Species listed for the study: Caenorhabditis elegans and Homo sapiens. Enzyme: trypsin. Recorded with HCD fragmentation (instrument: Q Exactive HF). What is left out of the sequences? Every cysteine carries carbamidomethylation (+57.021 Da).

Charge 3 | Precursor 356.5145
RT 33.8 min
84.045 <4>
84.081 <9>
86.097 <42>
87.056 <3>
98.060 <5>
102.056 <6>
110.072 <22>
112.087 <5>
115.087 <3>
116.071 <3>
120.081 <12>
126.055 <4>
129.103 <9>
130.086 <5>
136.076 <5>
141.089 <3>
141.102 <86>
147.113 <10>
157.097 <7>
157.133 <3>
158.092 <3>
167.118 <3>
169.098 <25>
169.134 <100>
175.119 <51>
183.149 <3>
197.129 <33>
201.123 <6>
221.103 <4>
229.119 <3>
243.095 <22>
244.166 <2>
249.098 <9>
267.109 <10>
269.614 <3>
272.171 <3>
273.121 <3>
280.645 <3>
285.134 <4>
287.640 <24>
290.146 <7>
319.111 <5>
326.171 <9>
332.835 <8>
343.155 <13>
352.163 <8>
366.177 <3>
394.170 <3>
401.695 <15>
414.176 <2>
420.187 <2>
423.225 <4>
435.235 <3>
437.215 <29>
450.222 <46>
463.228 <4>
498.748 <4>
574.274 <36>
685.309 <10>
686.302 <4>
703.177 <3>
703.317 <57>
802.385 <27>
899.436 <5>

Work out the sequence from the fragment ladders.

From precursor m/z 356.5145 and charge 3+, the neutral mass comes to 1066.522 Da.

Start at 19.018 (water plus a proton) and follow the y series from the C-terminus:
y1 175.119: +156.101 = R
y2 290.146: +115.027 = D
y3 437.215: +147.069 = F
y4 574.274: +137.059 = H
y5 703.317: +129.043 = E
y6 802.385: +99.068 = V
y7 899.436: +97.051 = P
Mass difference, last y ion to MH+: 168.09 = possibly A + P

Together the steps give [168.09]PVEHFDR, with each open stretch written as its mass.

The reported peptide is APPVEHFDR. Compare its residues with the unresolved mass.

AP weighs 168.090, for the gap of 168.09.
Total: 1066.520 Da calculated, 1066.522 Da from the precursor.

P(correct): 99%
Peak identities: 169.134 internal-PV-CO, 141.102 a2, 703.317 y5, 175.119 y1, 450.222 y7++, 574.274 y4, 197.129 internal-PV, 437.215 y3, 802.385 y6, 169.098 b2, 287.640 y4++, 110.072 immonium H, 401.695 y6++, 343.155 y5-H2O++, 120.081 immonium F, 267.109 internal-EH, 685.309 y5-H2O, 249.098 internal-EH-H2O, 326.171 internal-PVE, 332.835 y8+++, 352.163 y5++, 290.146 y2, 102.056 immonium E, 201.123 internal-VE-CO, 899.436 y7, 112.087 immonium R-NH3, 423.225 internal-PPVE, 285.134 internal-HF, 84.045 immonium E-H2O, 463.228 internal-PVEH, 498.748 y8++, 158.092 y1-NH3, 273.121 y2-NH3, 366.177 internal-VEH, 229.119 internal-VE, 414.176 internal-EHF, 420.187 y3-NH3